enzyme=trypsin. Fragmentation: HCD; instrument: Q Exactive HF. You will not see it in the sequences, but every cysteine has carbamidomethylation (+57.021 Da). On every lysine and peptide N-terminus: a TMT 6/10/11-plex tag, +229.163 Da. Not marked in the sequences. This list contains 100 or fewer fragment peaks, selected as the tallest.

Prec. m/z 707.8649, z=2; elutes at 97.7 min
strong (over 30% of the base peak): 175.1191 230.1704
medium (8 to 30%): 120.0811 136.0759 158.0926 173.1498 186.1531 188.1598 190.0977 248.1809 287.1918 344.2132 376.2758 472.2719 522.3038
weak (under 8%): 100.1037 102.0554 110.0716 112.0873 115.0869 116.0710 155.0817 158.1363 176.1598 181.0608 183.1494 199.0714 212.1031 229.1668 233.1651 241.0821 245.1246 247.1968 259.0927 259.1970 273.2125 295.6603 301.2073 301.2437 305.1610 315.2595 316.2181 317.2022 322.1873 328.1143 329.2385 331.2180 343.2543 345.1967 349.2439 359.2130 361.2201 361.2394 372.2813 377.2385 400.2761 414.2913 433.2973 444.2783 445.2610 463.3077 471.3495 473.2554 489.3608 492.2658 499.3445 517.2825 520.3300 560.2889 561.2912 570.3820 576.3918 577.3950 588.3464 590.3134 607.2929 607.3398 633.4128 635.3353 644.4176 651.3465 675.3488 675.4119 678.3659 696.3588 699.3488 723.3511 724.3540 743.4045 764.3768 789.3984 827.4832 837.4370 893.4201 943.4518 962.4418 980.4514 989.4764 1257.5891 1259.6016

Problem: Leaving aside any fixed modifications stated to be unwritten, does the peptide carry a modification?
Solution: None to report.

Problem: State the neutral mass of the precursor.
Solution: First m/z − 1.00728, then × 2: 1413.715 Da.

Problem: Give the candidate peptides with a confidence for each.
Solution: NQYEESIFR (0.99)

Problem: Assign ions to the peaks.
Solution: 230.1704 = cleaved tag; 175.1191 = y1; 120.0811 = imm F; 158.0926 = y1-NH3; 472.2719 = b2; 344.2132 = b1; 136.0759 = imm Y; 522.3038 = y4; 980.4514 = b6; 635.3353 = b3; 893.4201 = b5; 305.1610 = y2-NH3; 764.3768 = b4; 962.4418 = b6-H2O; 651.3465 = y5; 112.0873 = imm R-NH3; 316.2181 = a1; 607.3398 = a3; 322.1873 = y2; 444.2783 = a2; 943.4518 = y7; 102.0554 = imm E; 699.3488 = p-NH3++

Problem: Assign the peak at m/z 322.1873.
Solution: At m/z 322.1873 the ion is y2, which denotes the last 2 residues (FR), charge 1+.

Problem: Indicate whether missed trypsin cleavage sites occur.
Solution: Zero missed sites.

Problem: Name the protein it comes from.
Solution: Histone deacetylase interacting domain-containing protein (EHUX00137_LOCUS9791, A0A7S3RX59), residues 680 to 688.

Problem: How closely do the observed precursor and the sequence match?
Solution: Theoretical m/z = 707.8618, thus error = +4.3 ppm.